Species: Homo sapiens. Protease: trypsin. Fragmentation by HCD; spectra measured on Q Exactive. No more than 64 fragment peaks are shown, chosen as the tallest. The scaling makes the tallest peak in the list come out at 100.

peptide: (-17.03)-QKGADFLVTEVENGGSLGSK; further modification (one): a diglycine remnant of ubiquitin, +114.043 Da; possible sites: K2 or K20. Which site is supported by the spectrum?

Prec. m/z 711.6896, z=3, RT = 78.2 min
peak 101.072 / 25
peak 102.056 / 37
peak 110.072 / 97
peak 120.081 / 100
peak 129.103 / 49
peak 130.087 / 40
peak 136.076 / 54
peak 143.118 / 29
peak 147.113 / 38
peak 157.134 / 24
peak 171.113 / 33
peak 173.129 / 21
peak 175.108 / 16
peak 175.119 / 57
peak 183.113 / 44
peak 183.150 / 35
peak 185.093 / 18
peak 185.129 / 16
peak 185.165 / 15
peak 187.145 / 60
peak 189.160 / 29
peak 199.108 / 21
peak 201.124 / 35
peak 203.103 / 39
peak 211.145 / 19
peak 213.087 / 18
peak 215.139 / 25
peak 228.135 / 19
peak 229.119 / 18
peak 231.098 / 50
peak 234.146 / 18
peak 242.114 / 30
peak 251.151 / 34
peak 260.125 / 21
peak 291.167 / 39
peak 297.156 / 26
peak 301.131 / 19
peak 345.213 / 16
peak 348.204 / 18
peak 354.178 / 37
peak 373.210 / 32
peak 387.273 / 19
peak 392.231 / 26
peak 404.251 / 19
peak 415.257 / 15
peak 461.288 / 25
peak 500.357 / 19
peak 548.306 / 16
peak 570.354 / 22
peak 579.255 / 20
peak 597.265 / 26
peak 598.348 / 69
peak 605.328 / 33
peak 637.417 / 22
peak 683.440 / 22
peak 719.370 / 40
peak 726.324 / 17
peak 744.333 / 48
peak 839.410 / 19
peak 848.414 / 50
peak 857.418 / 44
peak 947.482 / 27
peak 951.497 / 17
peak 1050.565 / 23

Modification at K2 explains b6 at 744.333, y9 at 848.414 and b7 at 857.418; modification at K20 does not. The modification is located at K2, i.e. (-17.03)-QK(+114.04)GADFLVTEVENGGSLGSK.

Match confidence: 99%
Explained peaks:
m/z 101.072: immonium Q
m/z 102.056: immonium E
m/z 120.081: immonium F
m/z 129.103: y1-18
m/z 130.087: y1-17
m/z 147.113: y1
m/z 234.146: y2
m/z 291.167: y3
m/z 354.178: b2
m/z 404.251: y4
m/z 548.306: y6
m/z 579.255: b5-18
m/z 597.265: b5
m/z 605.328: y7
m/z 719.370: y8
m/z 726.324: b6-18
m/z 744.333: b6
m/z 839.410: b7-18
m/z 848.414: y9
m/z 857.418: b7
m/z 947.482: y10